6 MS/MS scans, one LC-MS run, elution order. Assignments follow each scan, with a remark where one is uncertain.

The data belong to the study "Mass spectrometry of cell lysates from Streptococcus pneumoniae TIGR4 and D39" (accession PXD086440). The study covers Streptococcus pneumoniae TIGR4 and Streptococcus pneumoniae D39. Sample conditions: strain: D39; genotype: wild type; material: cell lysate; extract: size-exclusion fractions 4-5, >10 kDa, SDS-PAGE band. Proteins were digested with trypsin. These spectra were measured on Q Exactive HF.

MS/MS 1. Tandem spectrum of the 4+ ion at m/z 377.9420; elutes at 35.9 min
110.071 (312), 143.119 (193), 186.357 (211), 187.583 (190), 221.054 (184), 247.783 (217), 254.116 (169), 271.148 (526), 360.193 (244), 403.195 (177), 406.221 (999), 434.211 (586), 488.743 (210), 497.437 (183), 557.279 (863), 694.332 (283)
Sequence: RNYVPGQHGPNNR, probability 0.90
Modified residues: none
Formula: C63H97N25O19
Cleavages seen: 5 of 12
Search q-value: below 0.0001
Explained peaks:
- 110.071: Imm-H
- 271.148: b(2)+
- 403.195: y(7)-NH3++
- 406.221: a(3)+
- 434.211: b(3)+
- 488.743: y(9)++
- 557.279: y(5)+
- 694.332: y(6)+

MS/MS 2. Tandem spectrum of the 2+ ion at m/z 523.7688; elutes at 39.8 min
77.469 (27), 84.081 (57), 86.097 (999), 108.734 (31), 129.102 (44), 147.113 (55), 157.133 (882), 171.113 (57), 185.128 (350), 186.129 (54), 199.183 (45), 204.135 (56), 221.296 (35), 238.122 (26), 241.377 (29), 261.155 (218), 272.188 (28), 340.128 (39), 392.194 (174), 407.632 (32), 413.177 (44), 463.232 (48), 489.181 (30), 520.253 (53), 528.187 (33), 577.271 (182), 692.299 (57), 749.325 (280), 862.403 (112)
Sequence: AIIGDGGAMGGK, probability 0.99
Modified residues: none
Formula: C43H75N13O15S
Cleavages seen: 10 of 11
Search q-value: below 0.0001
Explained peaks:
- 84.081: Imm-K-NH3
- 86.097: Imm-L/I
- 129.102: y(1)-H2O+
- 147.113: y(1)+
- 157.133: a(2)+
- 171.113: internal-IG
- 185.128: b(2)+
- 204.135: y(2)+
- 261.155: y(3)+
- 392.194: y(4)+
- 463.232: y(5)+
- 520.253: y(6)+
- 577.271: y(7)+
- 692.299: y(8)+
- 749.325: y(9)+
- 862.403: y(10)+

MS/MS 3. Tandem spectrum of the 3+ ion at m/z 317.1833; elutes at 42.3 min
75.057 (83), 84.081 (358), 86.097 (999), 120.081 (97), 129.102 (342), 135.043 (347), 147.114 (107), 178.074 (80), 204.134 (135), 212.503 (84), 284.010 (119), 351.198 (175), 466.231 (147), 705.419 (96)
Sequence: LIEKDFGK, probability 0.99
Modified residues: none
Formula: C44H72N10O13
Cleavages seen: 4 of 7
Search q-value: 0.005
Explained peaks:
- 84.081: Imm-K-NH3
- 86.097: Imm-L/I
- 120.081: Imm-F
- 129.102: y(1)-H2O+
- 147.114: y(1)+
- 204.134: y(2)+
- 351.198: y(3)+
- 466.231: y(4)+

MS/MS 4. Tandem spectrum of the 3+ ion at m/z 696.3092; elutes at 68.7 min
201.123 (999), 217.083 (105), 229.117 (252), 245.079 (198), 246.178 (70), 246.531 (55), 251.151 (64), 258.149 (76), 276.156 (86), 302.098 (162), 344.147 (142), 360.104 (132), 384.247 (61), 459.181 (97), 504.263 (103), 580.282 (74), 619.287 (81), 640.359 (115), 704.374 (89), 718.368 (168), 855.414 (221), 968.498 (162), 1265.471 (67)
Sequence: DLDEGMDEDVIHVDDLEK, probability 0.90
Modified residues: none
Formula: C86H135N21O37S
Cleavages seen: 8 of 17
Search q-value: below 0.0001
Explained peaks:
- 201.123: a(2)+
- 229.117: b(2)+
- 251.151: internal-IH
- 258.149: y(2)-H2O+
- 276.156: y(2)+
- 302.098: internal-DEG
- 344.147: b(3)+
- 360.104: internal-DED
- 504.263: y(4)+
- 619.287: y(5)+
- 718.368: y(6)+
- 855.414: y(7)+
- 968.498: y(8)+

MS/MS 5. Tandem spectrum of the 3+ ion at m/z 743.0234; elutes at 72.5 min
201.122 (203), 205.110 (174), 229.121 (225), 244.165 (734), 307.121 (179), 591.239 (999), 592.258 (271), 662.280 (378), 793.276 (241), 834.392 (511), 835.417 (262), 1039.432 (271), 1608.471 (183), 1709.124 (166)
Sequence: EAYQDADFVVIAAPTNYDPK, probability 0.60; alternatively other, probability 0.40
Explained peaks:
- 244.165: y(2)+
- 591.239: internal-PTNYD
- 834.392: y(7)+
- 1039.432: b(9)+

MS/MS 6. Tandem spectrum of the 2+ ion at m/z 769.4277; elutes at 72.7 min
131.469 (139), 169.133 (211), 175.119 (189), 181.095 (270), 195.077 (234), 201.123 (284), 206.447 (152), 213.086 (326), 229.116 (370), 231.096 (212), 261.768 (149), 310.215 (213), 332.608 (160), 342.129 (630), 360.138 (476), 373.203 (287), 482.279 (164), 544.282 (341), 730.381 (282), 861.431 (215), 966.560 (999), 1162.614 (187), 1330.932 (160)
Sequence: ETEVIPVLLGNPEK, probability 0.90
Modified residues: none
Formula: C69H116N16O23
Cleavages seen: 5 of 13
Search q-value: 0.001
Explained peaks:
- 201.123: internal-EV-CO
- 213.086: b(2)-H2O+
- 229.116: internal-EV
- 231.096: b(2)+
- 342.129: b(3)-H2O+
- 360.138: b(3)+
- 373.203: y(3)+
- 544.282: y(5)+
- 966.560: y(9)+